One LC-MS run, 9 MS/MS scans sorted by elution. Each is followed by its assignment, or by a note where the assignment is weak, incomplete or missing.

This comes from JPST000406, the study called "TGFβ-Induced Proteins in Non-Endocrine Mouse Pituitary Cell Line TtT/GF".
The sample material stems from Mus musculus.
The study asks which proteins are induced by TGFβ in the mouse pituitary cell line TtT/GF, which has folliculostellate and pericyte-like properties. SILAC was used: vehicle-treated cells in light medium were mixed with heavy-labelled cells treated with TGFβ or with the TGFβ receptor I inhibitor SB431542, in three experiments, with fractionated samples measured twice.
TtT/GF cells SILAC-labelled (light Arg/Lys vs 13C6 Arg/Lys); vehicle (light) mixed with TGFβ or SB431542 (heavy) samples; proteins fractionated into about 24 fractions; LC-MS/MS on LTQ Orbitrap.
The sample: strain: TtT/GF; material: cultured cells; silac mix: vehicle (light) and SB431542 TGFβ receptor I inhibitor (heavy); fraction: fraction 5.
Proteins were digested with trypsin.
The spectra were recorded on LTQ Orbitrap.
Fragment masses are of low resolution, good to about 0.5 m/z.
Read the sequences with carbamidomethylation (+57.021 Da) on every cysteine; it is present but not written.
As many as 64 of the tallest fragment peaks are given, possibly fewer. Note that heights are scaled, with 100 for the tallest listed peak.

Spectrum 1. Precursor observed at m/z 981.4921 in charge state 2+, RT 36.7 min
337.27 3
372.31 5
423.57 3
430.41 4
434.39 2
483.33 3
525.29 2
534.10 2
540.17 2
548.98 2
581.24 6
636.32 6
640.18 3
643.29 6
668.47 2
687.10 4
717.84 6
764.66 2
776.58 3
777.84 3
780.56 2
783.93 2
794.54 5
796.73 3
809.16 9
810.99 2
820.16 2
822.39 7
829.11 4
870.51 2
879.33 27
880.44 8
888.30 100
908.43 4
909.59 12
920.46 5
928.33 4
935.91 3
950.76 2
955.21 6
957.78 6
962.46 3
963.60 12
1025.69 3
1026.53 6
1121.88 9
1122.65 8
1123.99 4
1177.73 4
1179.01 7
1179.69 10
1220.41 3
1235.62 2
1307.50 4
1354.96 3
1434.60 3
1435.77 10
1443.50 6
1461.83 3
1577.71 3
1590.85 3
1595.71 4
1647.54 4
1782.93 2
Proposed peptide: GEPGSVGAQGPPGPSGEEGK(+6.02)R(+6.02)
Posterior probability: 99%
Mods: a heavy SILAC label on K20 and a heavy SILAC label on R21
Elemental formula: C68[13C]12H128N26O31
Calculated monoisotopic mass: 1960.9641 Da
Source protein: Collagen alpha-2(I) chain (Col1a2, Q01149)
Neutral mass: 1960.970 Da
Peaks accounted for:
337.27 3 ?
372.31 5 y3
423.57 3 ?
430.41 4 ?
434.39 2 ?
483.33 3 y4-H2O
525.29 2 ?
534.10 2 ?
540.17 2 ?
548.98 2 ?
581.24 6 ?
636.32 6 ?
640.18 3 ?
643.29 6 ?
668.47 2 ?
687.10 4 ?
717.84 6 ?
764.66 2 ?
776.58 3 ?
777.84 3 ?
780.56 2 ?
783.93 2 ?
794.54 5 ?
796.73 3 ?
809.16 9 ?
810.99 2 ?
820.16 2 ?
822.39 7 b10-H2O
829.11 4 ?
870.51 2 ?
879.33 27 y19-H2O++
880.44 8 ?
888.30 100 y19++
908.43 4 ?
909.59 12 ?
920.46 5 b11-NH3
928.33 4 ?
935.91 3 ?
950.76 2 ?
955.21 6 ?
957.78 6 ?
962.46 3 ?
963.60 12 ?
1025.69 3 y10
1026.53 6 ?
1121.88 9 ?
1122.65 8 ?
1123.99 4 ?
1177.73 4 ?
1179.01 7 ?
1179.69 10 y12
1220.41 3 ?
1235.62 2 ?
1307.50 4 ?
1354.96 3 ?
1434.60 3 ?
1435.77 10 y15
1443.50 6 ?
1461.83 3 b17
1577.71 3 ?
1590.85 3 b18
1595.71 4 ?
1647.54 4 ?
1782.93 2 ?

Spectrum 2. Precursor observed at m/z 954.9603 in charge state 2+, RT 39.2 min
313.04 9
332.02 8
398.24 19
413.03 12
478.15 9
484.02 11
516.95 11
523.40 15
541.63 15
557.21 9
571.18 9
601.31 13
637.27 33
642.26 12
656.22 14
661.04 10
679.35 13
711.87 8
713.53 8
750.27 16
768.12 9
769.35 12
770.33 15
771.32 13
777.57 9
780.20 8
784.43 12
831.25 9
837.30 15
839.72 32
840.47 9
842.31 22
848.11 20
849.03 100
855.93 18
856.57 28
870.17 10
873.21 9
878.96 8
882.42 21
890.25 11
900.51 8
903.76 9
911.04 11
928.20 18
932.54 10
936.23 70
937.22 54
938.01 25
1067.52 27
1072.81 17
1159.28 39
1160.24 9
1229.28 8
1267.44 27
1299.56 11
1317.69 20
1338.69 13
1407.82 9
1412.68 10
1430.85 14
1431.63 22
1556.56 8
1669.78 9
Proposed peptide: LVHQNSASDDAEASMISK(+6.02)
Posterior probability: 99%
Mods: a heavy SILAC label on K18
Elemental formula: C71[13C]6H127N23O31S
Calculated monoisotopic mass: 1907.8990 Da
Source protein: Cullin-1 (Cul1, Q9WTX6)
Neutral mass: 1907.906 Da
Peaks accounted for:
313.04 9 ?
332.02 8 b3-H2O
398.24 19 ?
413.03 12 ?
478.15 9 b4
484.02 11 y4
516.95 11 ?
523.40 15 ?
541.63 15 ?
557.21 9 ?
571.18 9 y5
601.31 13 ?
637.27 33 ?
642.26 12 y6
656.22 14 ?
661.04 10 ?
679.35 13 b6
711.87 8 ?
713.53 8 b14++
750.27 16 b7
768.12 9 ?
769.35 12 ?
770.33 15 ?
771.32 13 ?
777.57 9 ?
780.20 8 y15++
784.43 12 ?
831.25 9 ?
837.30 15 b8
839.72 32 y16-H2O++
840.47 9 ?
842.31 22 y8
848.11 20 ?
849.03 100 y16++
855.93 18 ?
856.57 28 ?
870.17 10 ?
873.21 9 ?
878.96 8 b17++
882.42 21 ?
890.25 11 ?
900.51 8 ?
903.76 9 ?
911.04 11 ?
928.20 18 ?
932.54 10 ?
936.23 70 ?
937.22 54 ?
938.01 25 ?
1067.52 27 b10
1072.81 17 ?
1159.28 39 y11
1160.24 9 y11 iso1
1229.28 8 ?
1267.44 27 b12
1299.56 11 y13-H2O
1317.69 20 y13
1338.69 13 ?
1407.82 9 ?
1412.68 10 ?
1430.85 14 ?
1431.63 22 y14
1556.56 8 b15
1669.78 9 b16

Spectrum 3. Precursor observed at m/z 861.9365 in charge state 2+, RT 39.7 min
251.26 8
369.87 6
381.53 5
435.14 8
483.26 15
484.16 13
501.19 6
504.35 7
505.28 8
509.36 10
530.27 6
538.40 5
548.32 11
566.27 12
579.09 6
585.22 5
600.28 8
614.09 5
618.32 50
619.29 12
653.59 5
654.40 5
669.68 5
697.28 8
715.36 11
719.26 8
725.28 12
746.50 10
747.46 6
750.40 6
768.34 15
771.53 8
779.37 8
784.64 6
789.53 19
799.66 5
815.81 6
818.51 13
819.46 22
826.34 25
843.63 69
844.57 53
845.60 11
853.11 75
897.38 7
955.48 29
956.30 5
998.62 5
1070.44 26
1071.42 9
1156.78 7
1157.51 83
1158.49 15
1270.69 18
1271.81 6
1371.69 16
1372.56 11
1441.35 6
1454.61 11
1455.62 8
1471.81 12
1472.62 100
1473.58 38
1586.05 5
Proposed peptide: HITTISDETSEQVTR(+6.02)
Posterior probability: 99%
Mods: a heavy SILAC label on R15
Elemental formula: C64[13C]6H117N21O29
Calculated monoisotopic mass: 1721.8527 Da
Source protein: GA-binding protein alpha chain (Gabpa, Q00422)
Neutral mass: 1721.858 Da
Peaks accounted for:
251.26 8 b2
369.87 6 ?
381.53 5 ?
435.14 8 b4-H2O
483.26 15 ?
484.16 13 ?
501.19 6 ?
504.35 7 ?
505.28 8 ?
509.36 10 y4
530.27 6 ?
538.40 5 a5
548.32 11 b5-H2O
566.27 12 b5
579.09 6 ?
585.22 5 ?
600.28 8 ?
614.09 5 ?
618.32 50 ?
619.29 12 ?
653.59 5 ?
654.40 5 ?
669.68 5 ?
697.28 8 ?
715.36 11 ?
719.26 8 ?
725.28 12 y6
746.50 10 ?
747.46 6 ?
750.40 6 b7-H2O
768.34 15 b7
771.53 8 ?
779.37 8 ?
784.64 6 ?
789.53 19 ?
799.66 5 ?
815.81 6 ?
818.51 13 ?
819.46 22 ?
826.34 25 y7
843.63 69 ?
844.57 53 ?
845.60 11 ?
853.11 75 p-H2O++
897.38 7 b8
955.48 29 y8
956.30 5 y8 iso1
998.62 5 b9
1070.44 26 y9
1071.42 9 y9 iso1
1156.78 7 ?
1157.51 83 y10
1158.49 15 y10 iso1
1270.69 18 y11
1271.81 6 y11 iso1
1371.69 16 y12
1372.56 11 y12 iso1
1441.35 6 ?
1454.61 11 y13-H2O
1455.62 8 ?
1471.81 12 ?
1472.62 100 y13
1473.58 38 y13 iso1
1586.05 5 ?

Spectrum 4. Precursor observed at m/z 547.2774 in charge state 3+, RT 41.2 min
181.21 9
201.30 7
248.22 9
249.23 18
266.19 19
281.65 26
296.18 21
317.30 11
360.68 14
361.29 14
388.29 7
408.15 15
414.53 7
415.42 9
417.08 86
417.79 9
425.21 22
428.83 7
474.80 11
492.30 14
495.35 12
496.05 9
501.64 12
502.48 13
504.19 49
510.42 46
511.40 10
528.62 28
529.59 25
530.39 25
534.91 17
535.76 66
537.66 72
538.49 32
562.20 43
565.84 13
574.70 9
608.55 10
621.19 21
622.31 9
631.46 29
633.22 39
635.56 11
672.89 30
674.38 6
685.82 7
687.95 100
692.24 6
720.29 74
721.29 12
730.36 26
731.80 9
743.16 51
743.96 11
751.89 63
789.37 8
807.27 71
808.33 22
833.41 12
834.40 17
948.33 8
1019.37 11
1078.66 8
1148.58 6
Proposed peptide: HQLLEADISAHEDR(+6.02)
Posterior probability: 99%
Mods: a heavy SILAC label on R14
Elemental formula: C62[13C]6H108N22O25
Calculated monoisotopic mass: 1638.8057 Da
Source protein: Spectrin alpha chain, non-erythrocytic 1 (Sptan1, P16546)
Neutral mass: 1638.810 Da
Peaks accounted for:
181.21 9 y1
201.30 7 ?
248.22 9 ?
249.23 18 ?
266.19 19 b2
281.65 26 y4++
296.18 21 y2
317.30 11 ?
360.68 14 y6++
361.29 14 ?
388.29 7 ?
408.15 15 y3-NH3 or y7-H2O++
414.53 7 ?
415.42 9 ?
417.08 86 y7++
417.79 9 ?
425.21 22 y3
428.83 7 ?
474.80 11 y8++
492.30 14 b4
495.35 12 b9-H2O++
496.05 9 ?
501.64 12 ?
502.48 13 ?
504.19 49 b9++
510.42 46 y9++
511.40 10 ?
528.62 28 ?
529.59 25 ?
530.39 25 ?
534.91 17 ?
535.76 66 ?
537.66 72 ?
538.49 32 ?
562.20 43 y4
565.84 13 y10-H2O++
574.70 9 y10++
608.55 10 b11++
621.19 21 b5
622.31 9 b5 iso1
631.46 29 y11++
633.22 39 y5
635.56 11 ?
672.89 30 b12++
674.38 6 b6-H2O
685.82 7 ?
687.95 100 y12++
692.24 6 b6
720.29 74 y6
721.29 12 y6 iso1
730.36 26 b13++
731.80 9 ?
743.16 51 ?
743.96 11 ?
751.89 63 y13++
789.37 8 b7-H2O
807.27 71 b7
808.33 22 b7 iso1
833.41 12 y7
834.40 17 ?
948.33 8 y8
1019.37 11 y9
1078.66 8 b10
1148.58 6 y10

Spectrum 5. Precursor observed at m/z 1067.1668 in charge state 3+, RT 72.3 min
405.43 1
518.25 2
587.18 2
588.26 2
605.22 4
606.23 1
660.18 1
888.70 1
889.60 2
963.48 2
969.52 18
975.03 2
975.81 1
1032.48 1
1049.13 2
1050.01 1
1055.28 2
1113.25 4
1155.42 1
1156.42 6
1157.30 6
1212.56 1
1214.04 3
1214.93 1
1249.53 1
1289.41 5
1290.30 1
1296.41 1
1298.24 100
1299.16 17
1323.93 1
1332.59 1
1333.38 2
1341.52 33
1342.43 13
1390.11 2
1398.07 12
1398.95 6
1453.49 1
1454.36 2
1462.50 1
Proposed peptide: LYQLSPADSGEYVCQVAGSSHPEHEASFK(+6.02)
Posterior probability: 90%
Mods: a heavy SILAC label on K29
Elemental formula: C133[13C]6H205N37O48S
Calculated monoisotopic mass: 3198.4660 Da
Source protein: Basement membrane-specific heparan sulfate proteoglycan core protein (Hspg2, Q05793)
Neutral mass: 3198.479 Da
Peaks accounted for:
405.43 1 ?
518.25 2 b4
587.18 2 ?
588.26 2 ?
605.22 4 b5
606.23 1 b5 iso1
660.18 1 ?
888.70 1 ?
889.60 2 ?
963.48 2 ?
969.52 18 ?
975.03 2 y27+++
975.81 1 ?
1032.48 1 ?
1049.13 2 ?
1050.01 1 ?
1055.28 2 ?
1113.25 4 y20++
1155.42 1 ?
1156.42 6 ?
1157.30 6 ?
1212.56 1 ?
1214.04 3 y22++
1214.93 1 ?
1249.53 1 ?
1289.41 5 ?
1290.30 1 ?
1296.41 1 ?
1298.24 100 y24++
1299.16 17 ?
1323.93 1 ?
1332.59 1 ?
1333.38 2 ?
1341.52 33 y25++
1342.43 13 ?
1390.11 2 ?
1398.07 12 y26++ or b26-H2O++
1398.95 6 ?
1453.49 1 ?
1454.36 2 ?
1462.50 1 ?

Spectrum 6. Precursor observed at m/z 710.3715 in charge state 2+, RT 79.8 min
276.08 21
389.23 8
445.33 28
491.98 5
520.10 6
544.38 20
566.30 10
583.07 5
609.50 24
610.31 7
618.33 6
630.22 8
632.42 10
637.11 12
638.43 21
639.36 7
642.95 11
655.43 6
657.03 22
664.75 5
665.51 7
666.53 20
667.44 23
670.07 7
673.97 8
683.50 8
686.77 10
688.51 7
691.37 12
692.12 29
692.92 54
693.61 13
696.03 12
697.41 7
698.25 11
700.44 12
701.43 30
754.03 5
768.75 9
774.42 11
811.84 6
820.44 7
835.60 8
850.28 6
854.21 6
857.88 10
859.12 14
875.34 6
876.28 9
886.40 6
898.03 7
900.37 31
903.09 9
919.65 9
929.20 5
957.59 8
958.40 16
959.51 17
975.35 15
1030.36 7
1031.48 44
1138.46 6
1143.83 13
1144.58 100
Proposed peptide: FQIMNEIVYEK(+6.02)
Posterior probability: 99%
Mods: a heavy SILAC label on K11
Elemental formula: C59[13C]6H100N14O19S
Calculated monoisotopic mass: 1418.7211 Da
Source protein: U5 small nuclear ribonucleoprotein 200 kDa helicase (Snrnp200, Q6P4T2)
Neutral mass: 1418.728 Da
Peaks accounted for:
276.08 21 b2
389.23 8 b3
445.33 28 y3
491.98 5 ?
520.10 6 b4
544.38 20 y4
566.30 10 ?
583.07 5 ?
609.50 24 ?
610.31 7 ?
618.33 6 ?
630.22 8 ?
632.42 10 ?
637.11 12 y10++
638.43 21 ?
639.36 7 ?
642.95 11 ?
655.43 6 ?
657.03 22 ?
664.75 5 ?
665.51 7 ?
666.53 20 ?
667.44 23 ?
670.07 7 ?
673.97 8 ?
683.50 8 ?
686.77 10 ?
688.51 7 ?
691.37 12 ?
692.12 29 ?
692.92 54 ?
693.61 13 ?
696.03 12 ?
697.41 7 ?
698.25 11 ?
700.44 12 ?
701.43 30 p-H2O++
754.03 5 ?
768.75 9 ?
774.42 11 ?
811.84 6 ?
820.44 7 ?
835.60 8 ?
850.28 6 ?
854.21 6 ?
857.88 10 ?
859.12 14 ?
875.34 6 ?
876.28 9 b7
886.40 6 ?
898.03 7 ?
900.37 31 y7
903.09 9 ?
919.65 9 ?
929.20 5 ?
957.59 8 b8-H2O
958.40 16 b8-NH3
959.51 17 ?
975.35 15 b8
1030.36 7 ?
1031.48 44 y8
1138.46 6 b9
1143.83 13 ?
1144.58 100 y9

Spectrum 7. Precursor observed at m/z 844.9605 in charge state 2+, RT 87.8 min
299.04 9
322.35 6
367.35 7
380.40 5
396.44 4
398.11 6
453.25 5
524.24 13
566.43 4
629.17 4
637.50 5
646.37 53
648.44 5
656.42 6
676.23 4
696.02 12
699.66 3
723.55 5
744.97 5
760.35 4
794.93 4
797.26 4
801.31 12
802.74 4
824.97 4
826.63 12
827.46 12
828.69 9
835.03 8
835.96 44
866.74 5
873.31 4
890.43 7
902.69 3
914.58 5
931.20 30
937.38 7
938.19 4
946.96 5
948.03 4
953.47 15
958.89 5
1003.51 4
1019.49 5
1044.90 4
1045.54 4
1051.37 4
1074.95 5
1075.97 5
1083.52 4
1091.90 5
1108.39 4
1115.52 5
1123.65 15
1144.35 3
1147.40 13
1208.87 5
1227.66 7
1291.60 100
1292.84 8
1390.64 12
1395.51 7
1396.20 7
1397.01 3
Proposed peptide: QGIVPAGLTENELWR(+6.02)
Posterior probability: 65%
Other candidates: something else, probability 35%
Neutral mass: 1687.906 Da
Peaks accounted for:
299.04 9 b3
322.35 6 ?
367.35 7 y2
380.40 5 ?
396.44 4 ?
398.11 6 b4
453.25 5 ?
524.24 13 ?
566.43 4 b6
629.17 4 ?
637.50 5 ?
646.37 53 y11++
648.44 5 ?
656.42 6 ?
676.23 4 ?
696.02 12 y12++
699.66 3 ?
723.55 5 y5
744.97 5 ?
760.35 4 ?
794.93 4 ?
797.26 4 ?
801.31 12 ?
802.74 4 ?
824.97 4 ?
826.63 12 ?
827.46 12 ?
828.69 9 ?
835.03 8 ?
835.96 44 p-H2O++
866.74 5 ?
873.31 4 ?
890.43 7 ?
902.69 3 ?
914.58 5 ?
931.20 30 ?
937.38 7 ?
938.19 4 ?
946.96 5 ?
948.03 4 ?
953.47 15 y7
958.89 5 ?
1003.51 4 ?
1019.49 5 ?
1044.90 4 ?
1045.54 4 ?
1051.37 4 ?
1074.95 5 ?
1075.97 5 ?
1083.52 4 ?
1091.90 5 ?
1108.39 4 ?
1115.52 5 ?
1123.65 15 y9
1144.35 3 ?
1147.40 13 ?
1208.87 5 ?
1227.66 7 ?
1291.60 100 y11
1292.84 8 ?
1390.64 12 y12
1395.51 7 ?
1396.20 7 ?
1397.01 3 ?

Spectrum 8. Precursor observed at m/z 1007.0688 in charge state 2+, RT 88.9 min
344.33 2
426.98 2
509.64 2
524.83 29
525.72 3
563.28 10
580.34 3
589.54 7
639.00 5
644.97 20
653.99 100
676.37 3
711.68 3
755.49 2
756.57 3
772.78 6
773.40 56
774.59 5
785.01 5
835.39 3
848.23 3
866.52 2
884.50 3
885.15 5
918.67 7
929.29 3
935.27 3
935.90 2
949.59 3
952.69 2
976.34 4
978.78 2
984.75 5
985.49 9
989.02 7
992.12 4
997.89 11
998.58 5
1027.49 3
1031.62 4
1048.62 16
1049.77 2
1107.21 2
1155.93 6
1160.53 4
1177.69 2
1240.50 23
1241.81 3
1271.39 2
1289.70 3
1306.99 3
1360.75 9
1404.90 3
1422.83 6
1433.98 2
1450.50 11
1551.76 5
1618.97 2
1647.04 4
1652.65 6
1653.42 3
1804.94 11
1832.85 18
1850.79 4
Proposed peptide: MLVTFDEELR(+6.02)PLPVSVR(+6.02)
Posterior probability: 99%
Mods: a heavy SILAC label on R10 and a heavy SILAC label on R17
Elemental formula: C78[13C]12H149N23O26S
Calculated monoisotopic mass: 2012.1167 Da
Source protein: 26S proteasome non-ATPase regulatory subunit 2 (Psmd2, Q8VDM4)
Neutral mass: 2012.123 Da
Peaks accounted for:
344.33 2 ?
426.98 2 ?
509.64 2 ?
524.83 29 y9++
525.72 3 ?
563.28 10 y5
580.34 3 ?
589.54 7 ?
639.00 5 ?
644.97 20 y11-H2O++
653.99 100 y11++
676.37 3 y6
711.68 3 ?
755.49 2 ?
756.57 3 ?
772.78 6 ?
773.40 56 y7
774.59 5 y7 iso1
785.01 5 y13++
835.39 3 y14++
848.23 3 ?
866.52 2 ?
884.50 3 ?
885.15 5 y15++
918.67 7 ?
929.29 3 ?
935.27 3 ?
935.90 2 ?
949.59 3 ?
952.69 2 ?
976.34 4 ?
978.78 2 ?
984.75 5 ?
985.49 9 ?
989.02 7 ?
992.12 4 ?
997.89 11 p-H2O++
998.58 5 ?
1027.49 3 ?
1031.62 4 y9-NH3
1048.62 16 y9
1049.77 2 y9 iso1
1107.21 2 ?
1155.93 6 ?
1160.53 4 y10-NH3
1177.69 2 y10
1240.50 23 b10
1241.81 3 ?
1271.39 2 ?
1289.70 3 y11-NH3
1306.99 3 ?
1360.75 9 ?
1404.90 3 ?
1422.83 6 ?
1433.98 2 ?
1450.50 11 b12
1551.76 5 y13-NH3
1618.97 2 ?
1647.04 4 ?
1652.65 6 ?
1653.42 3 ?
1804.94 11 a16
1832.85 18 b16
1850.79 4 ?

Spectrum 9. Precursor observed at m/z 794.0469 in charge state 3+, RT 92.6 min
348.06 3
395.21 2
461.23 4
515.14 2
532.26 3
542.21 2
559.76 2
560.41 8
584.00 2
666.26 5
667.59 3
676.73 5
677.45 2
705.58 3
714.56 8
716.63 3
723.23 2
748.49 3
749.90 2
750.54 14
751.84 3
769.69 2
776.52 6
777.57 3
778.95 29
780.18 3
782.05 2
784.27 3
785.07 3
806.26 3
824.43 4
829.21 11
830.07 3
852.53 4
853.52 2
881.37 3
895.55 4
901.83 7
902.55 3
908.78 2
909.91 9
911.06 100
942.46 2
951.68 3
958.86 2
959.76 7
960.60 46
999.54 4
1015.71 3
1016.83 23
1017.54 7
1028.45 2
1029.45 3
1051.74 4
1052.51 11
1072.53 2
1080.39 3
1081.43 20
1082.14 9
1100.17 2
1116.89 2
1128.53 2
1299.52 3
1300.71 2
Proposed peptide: FAELVYTGFWHSPECEFVR(+6.02)
Posterior probability: 99%
Mods: a heavy SILAC label on R19
Elemental formula: C106[13C]6H152N26O30S
Calculated monoisotopic mass: 2379.1090 Da
Source protein: Argininosuccinate synthase (Ass1, P16460)
Neutral mass: 2379.119 Da
Peaks accounted for:
348.06 3 b3
395.21 2 ?
461.23 4 b4
515.14 2 ?
532.26 3 ?
542.21 2 ?
559.76 2 ?
560.41 8 b5
584.00 2 y9++
666.26 5 ?
667.59 3 ?
676.73 5 ?
677.45 2 ?
705.58 3 ?
714.56 8 ?
716.63 3 ?
723.23 2 b6
748.49 3 ?
749.90 2 ?
750.54 14 y11++
751.84 3 ?
769.69 2 ?
776.52 6 ?
777.57 3 ?
778.95 29 y12++
780.18 3 ?
782.05 2 ?
784.27 3 ?
785.07 3 ?
806.26 3 ?
824.43 4 b7
829.21 11 y13++
830.07 3 ?
852.53 4 ?
853.52 2 ?
881.37 3 b8
895.55 4 ?
901.83 7 ?
902.55 3 ?
908.78 2 ?
909.91 9 ?
911.06 100 y14++
942.46 2 y7
951.68 3 ?
958.86 2 ?
959.76 7 ?
960.60 46 y15++
999.54 4 ?
1015.71 3 ?
1016.83 23 y16++
1017.54 7 ?
1028.45 2 b9
1029.45 3 y8
1051.74 4 ?
1052.51 11 ?
1072.53 2 ?
1080.39 3 ?
1081.43 20 y17++
1082.14 9 ?
1100.17 2 ?
1116.89 2 ?
1128.53 2 ?
1299.52 3 ?
1300.71 2 ?